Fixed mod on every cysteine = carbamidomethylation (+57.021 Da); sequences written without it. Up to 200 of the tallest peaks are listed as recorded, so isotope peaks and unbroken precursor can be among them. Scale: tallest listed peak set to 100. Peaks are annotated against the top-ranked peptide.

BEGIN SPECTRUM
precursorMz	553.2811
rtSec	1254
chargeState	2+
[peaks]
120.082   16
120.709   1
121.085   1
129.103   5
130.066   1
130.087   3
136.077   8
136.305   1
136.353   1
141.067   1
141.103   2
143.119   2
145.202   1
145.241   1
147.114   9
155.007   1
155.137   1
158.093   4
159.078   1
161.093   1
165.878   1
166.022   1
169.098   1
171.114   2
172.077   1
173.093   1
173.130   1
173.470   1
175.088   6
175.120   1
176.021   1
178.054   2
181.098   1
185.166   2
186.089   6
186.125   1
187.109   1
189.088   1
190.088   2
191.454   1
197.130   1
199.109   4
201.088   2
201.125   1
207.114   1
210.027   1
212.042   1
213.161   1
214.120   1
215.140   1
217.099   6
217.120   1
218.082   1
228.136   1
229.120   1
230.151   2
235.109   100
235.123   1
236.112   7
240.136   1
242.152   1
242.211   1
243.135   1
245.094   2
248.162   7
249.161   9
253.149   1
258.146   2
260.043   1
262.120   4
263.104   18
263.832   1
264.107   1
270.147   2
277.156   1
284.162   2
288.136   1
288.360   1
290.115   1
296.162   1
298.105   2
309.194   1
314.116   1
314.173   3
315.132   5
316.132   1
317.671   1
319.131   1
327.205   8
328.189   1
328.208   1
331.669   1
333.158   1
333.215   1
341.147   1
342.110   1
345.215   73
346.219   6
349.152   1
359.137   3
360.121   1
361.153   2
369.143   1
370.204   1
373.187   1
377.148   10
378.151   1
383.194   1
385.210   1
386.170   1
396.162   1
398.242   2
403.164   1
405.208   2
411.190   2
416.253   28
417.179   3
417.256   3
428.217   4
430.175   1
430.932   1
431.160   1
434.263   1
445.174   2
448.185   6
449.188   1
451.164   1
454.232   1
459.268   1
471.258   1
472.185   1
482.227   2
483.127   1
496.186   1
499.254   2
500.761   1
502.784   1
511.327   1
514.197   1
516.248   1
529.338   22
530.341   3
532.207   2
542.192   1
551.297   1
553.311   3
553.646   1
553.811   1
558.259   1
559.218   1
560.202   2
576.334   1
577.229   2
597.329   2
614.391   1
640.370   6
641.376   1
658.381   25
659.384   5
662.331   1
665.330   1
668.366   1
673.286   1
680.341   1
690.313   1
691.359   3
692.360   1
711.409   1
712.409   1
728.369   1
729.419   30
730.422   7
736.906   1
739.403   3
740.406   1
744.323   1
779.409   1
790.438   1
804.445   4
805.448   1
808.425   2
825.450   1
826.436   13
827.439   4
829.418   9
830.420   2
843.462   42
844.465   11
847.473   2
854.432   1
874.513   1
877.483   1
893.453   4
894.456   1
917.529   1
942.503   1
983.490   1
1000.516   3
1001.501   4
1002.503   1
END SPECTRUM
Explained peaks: 235.109 = a2, 345.215 = y3, 843.462 = y8, 729.419 = y7, 416.253 = y4, 658.381 = y6, 529.338 = y5, 263.104 = b2, 120.082 = immonium F, 826.436 = y8-NH3, 844.465 = y8 isotope, 377.148 = b3, 147.114 = y1, 327.205 = y3-H2O, 236.112 = a2 isotope, 248.162 = y2, 730.422 = y7 isotope, 346.219 = y3 isotope, 186.089 = int NA, 448.185 = b4, 640.370 = y6-H2O, 315.132 = int NAE, 129.103 = y1-H2O, 659.384 = y6 isotope, 262.120 = int FN, 158.093 = int NA-CO, 827.439 = y8-NH3 isotope, 199.109 = int PT, 428.217 = int NAEL, 530.341 = y5 isotope, 314.173 = int AEL, 130.087 = y1-NH3, 417.256 = y4 isotope, 359.137 = b3-H2O, 245.094 = b2-H2O, 560.202 = b5-NH3, 230.151 = y2-H2O, 398.242 = y4-H2O, 577.229 = b5, 171.114 = int PT-CO, 201.088 = int AE, 141.103 = int AP-CO, 270.147 = int APT, 169.098 = int AP, 349.152 = a3, 264.107 = b2 isotope, 378.151 = b3 isotope, 333.158 = int FNA, 711.409 = y7-H2O, 825.450 = y8-H2O, 385.210 = int AELA, 641.376 = y6-H2O isotope, 431.160 = b4-NH3, 316.132 = int NAE isotope, 215.140 = int EL-CO, 673.286 = b6-NH3, 360.121 = b3-NH3, 121.085 = immonium F isotope, 243.135 = int EL, 449.188 = b4 isotope, 173.093 = int AE-CO, 296.162 = int AEL-H2O, 430.175 = b4-H2O, 690.313 = b6, 181.098 = int PT-H2O, 712.409 = y7-H2O isotope, 744.323 = b7-NH3, 559.218 = b5-H2O, 328.189 = y3-NH3, 511.327 = y5-H2O, 328.208 = y3-H2O isotope
Proposed peptide: DFNAELAPTK (confidence 0.99)
Mods: none; Calculated monoisotopic mass: 1104.5451 Da; Mass error: +2.3 ppm; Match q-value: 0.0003; Residues the ladder does not order: D1-F2

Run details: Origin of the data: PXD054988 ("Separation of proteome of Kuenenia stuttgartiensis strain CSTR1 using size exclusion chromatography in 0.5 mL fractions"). Sample species: Candidatus Kuenenia stuttgartensis. Recorded for this sample: run type: fraction series; strain: CSTR1; material: cell extract; extract: size exclusion fraction F3 (0.5 mL); fraction: F3. The digestion used trypsin. How were the spectra acquired? On Orbitrap Fusion, using HCD.